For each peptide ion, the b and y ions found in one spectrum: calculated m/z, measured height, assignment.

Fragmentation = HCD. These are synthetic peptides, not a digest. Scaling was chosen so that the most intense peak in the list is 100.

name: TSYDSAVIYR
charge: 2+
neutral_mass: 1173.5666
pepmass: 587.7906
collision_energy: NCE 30
mz_array: [175.119,189.087,338.182,352.150,451.266,467.177,493.751,550.335,621.372,708.404,823.431,986.494,1073.526]
intensity_array: [26,69,23,3,44,8,10,40,41,73,100,82,17]
label: ["y1","b2","y2","b3","y3","b4","y8++","y4","y5","y6","y7","y8","y9"]

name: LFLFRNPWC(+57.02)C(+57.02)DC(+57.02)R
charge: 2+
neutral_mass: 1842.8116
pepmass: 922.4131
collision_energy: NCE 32
mz_array: [175.119,261.160,335.150,374.244,677.413,1053.370,1074.588,1167.413,1509.677]
intensity_array: [20,25,100,13,12,28,10,19,52]
label: ["y1","b2","y2","b3","b5","y7","b8","y8","b11"]

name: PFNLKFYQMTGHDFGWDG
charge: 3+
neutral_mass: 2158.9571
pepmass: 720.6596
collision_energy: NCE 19
mz_array: [191.066,245.128,359.171,377.146,434.167,455.745,472.255,519.774,561.719,581.235,585.294,600.350,625.748,635.818,732.858,747.419,790.372,844.862,863.906,890.343,892.417,901.404,910.482,958.425,985.456,991.390,1031.959,1038.541,1042.970,1122.431,1169.581]
intensity_array: [71,12,5,7,4,2,6,10,1,3,7,4,1,6,4,2,12,3,24,4,50,5,2,24,100,8,12,4,5,7,2]
label: ["y2","b2","b3","y3","y4","b7++","b4","b8++","y10++","y5","b9++","b5","y11++","b10++","b12++","b6","b13++","y14++","b14++","y8","b15++","y15++","b7","y16++","b16++","y9","y17++","b8","b17++","y10","b9"]

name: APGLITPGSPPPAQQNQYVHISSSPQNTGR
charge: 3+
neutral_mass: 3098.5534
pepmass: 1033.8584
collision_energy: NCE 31
mz_array: [175.119,226.119,339.203,452.287,467.223,553.334,672.342,759.374,794.441,846.406,933.438,1046.522,1056.515,1105.041,1153.567,1183.581,1197.083,1274.120,1324.644,1445.713]
intensity_array: [12,54,33,18,7,15,25,9,6,9,45,23,19,34,100,34,8,52,9,12]
label: ["y1","b3","b4","b5","y9++","b6","y6","y7","b9","y8","y9","y10","y19++","y20++","y21++","y11","y22++","y24++","y25++","y13"]

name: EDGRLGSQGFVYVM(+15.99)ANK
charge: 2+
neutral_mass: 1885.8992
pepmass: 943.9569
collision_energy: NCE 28
mz_array: [147.113,261.156,332.193,479.228,655.312,741.360,821.922,843.396,879.436,1047.485,1146.554,1309.617,1408.686]
intensity_array: [18,21,23,18,6,16,100,8,8,9,34,18,20]
label: ["y1","y2","y3","y4","b12++","y6","y15++","b8","y16++","b10","b11","b12","b13"]

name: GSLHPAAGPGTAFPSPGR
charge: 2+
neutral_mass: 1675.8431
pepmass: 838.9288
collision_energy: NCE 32
mz_array: [175.119,258.145,329.193,395.204,416.225,492.257,493.756,513.278,563.294,634.331,641.831,660.346,691.352,710.360,731.383,832.431,889.453,986.505,1017.511,1043.527,1114.564,1164.580,1185.601,1282.654,1419.713]
intensity_array: [1,1,2,30,1,2,1,7,3,5,9,3,2,6,2,1,1,10,1,15,10,2,9,100,1]
label: ["y1","b3","y3","b4","y4","b5","y10++","y5","b6","b7","y14++","y6","b8","y15++","y7","y8","y9","y10","b12","y11","y12","b13","y13","y14","y15"]

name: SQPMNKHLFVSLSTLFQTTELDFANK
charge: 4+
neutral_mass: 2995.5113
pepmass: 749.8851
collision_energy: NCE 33
mz_array: [147.113,216.098,261.156,332.193,469.235,479.261,542.274,591.808,594.288,635.324,691.866,707.372,735.382,785.906,836.415,842.448,937.463,1038.510,1166.569,1182.609]
intensity_array: [27,100,42,24,8,34,7,10,35,12,21,46,27,22,37,23,45,55,10,10]
label: ["y1","b2","y2","y3","y8++","y4","b9++","b10++","y5","b11++","b12++","y6","b13++","b14++","y7","b15++","y8","y9","y10","b10"]

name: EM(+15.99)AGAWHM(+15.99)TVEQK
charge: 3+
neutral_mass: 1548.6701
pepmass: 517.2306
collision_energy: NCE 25
mz_array: [147.113,275.171,277.085,348.122,376.186,400.163,404.214,444.716,476.181,503.282,537.755,573.274,601.785,604.330,637.303,710.821,751.365,888.424]
intensity_array: [2,4,3,1,1,1,2,9,1,1,29,15,55,3,100,2,4,2]
label: ["y1","y2","b2","b3","y6++","b7++","y3","y7++","b5","y4","y8++","y9++","y10++","y5","y11++","y12++","y6","y7"]

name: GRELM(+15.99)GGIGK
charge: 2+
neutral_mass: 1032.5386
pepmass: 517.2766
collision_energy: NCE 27
mz_array: [147.113,204.134,214.130,317.218,359.171,431.261,444.224,488.766,603.292,691.381,717.335,820.423,830.419,887.440]
intensity_array: [35,91,5,11,10,10,11,5,12,7,31,8,100,50]
label: ["y1","y2","b2","y3","b7++","y5","b9++","y9++","b5","y7","b7","y8","b8","b9"]

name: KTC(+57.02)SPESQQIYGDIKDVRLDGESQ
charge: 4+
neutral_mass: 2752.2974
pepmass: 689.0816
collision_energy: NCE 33
mz_array: [147.076,230.150,234.108,239.110,287.636,352.158,390.181,395.674,420.173,459.703,477.213,523.732,535.199,573.791,574.265,580.274,630.333,703.308,716.357,790.340,797.889,804.372,804.385,840.739,854.431,869.750,903.453,925.933,982.490,1018.480,1026.006,1046.457,1146.575,1159.541,1259.659]
intensity_array: [83,5,46,4,4,15,14,13,6,6,47,29,2,6,7,6,26,70,30,21,100,7,7,7,46,12,20,5,4,21,4,24,15,6,4]
label: ["y1","b2","y2","b4++","b5++","b6++","b3","b7++","y4","b8++","b4","b9++","y5","y10++","b5","b10++","y11++","b6","y13++","b7","y14++","b14++","y7","b22+++","y15++","b23+++","y8","b16++","y17++","y9","y18++","b9","y10","b10","y11"]

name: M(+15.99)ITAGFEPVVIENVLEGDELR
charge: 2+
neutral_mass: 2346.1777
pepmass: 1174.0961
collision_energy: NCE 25
mz_array: [175.119,261.127,288.203,362.174,417.246,433.212,490.233,589.294,637.301,718.337,766.344,791.428,831.421,930.489,957.994,962.465,993.513,1044.036,1044.532,1061.534,1173.575,1174.618,1286.659,1303.660,1385.727,1484.796,1516.772,1581.848,1629.856,1710.891,1758.898,1857.959,1914.981]
intensity_array: [4,13,3,12,4,9,7,13,14,10,39,5,15,5,2,7,2,5,17,10,17,100,21,2,14,3,2,63,2,13,2,3,6]
label: ["y1","b2","y2","b3","y3","b4","b5","y5","b6","y6","b7","y14++","y7","y8","y17++","b9","y18++","y19++","y9","b10","y10","b11","y11","b12","y12","y13","b14","y14","b15","y15","b16","y16","y17"]

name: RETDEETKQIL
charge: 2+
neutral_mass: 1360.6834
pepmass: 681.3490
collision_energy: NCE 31
mz_array: [132.102,502.226,559.260,615.802,631.268,760.311,861.358,989.453,1117.512]
intensity_array: [13,23,95,48,13,38,47,100,13]
label: ["y1","b4","b9++","b10++","b5","b6","b7","b8","b9"]

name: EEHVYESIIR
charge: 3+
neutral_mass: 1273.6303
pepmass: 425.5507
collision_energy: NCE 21
mz_array: [144.605,175.119,201.147,244.663,288.203,394.167,396.151,401.287,488.319,495.220,573.301,617.362,658.283,787.326,874.358]
intensity_array: [2,20,12,15,100,3,9,58,99,11,3,22,10,11,10]
label: ["y2++","y1","y3++","y4++","y2","b6++","b3","y3","y4","b4","y9++","y5","b5","b6","b7"]

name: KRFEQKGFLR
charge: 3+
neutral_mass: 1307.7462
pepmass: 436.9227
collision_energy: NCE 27
mz_array: [175.119,218.139,281.161,285.203,288.203,310.698,345.190,374.727,409.238,432.272,435.271,492.293,511.283,512.782,561.314,567.825,590.833,620.388,689.373,748.446,817.468]
intensity_array: [7,1,3,2,5,8,2,7,35,2,13,100,3,2,25,3,5,17,19,1,1]
label: ["y1","y3++","b4++","b2","y2","y5++","b5++","y6++","b6++","b3","y3","y4","b8++","y8++","b4","b9++","y9++","y5","b5","y6","b6"]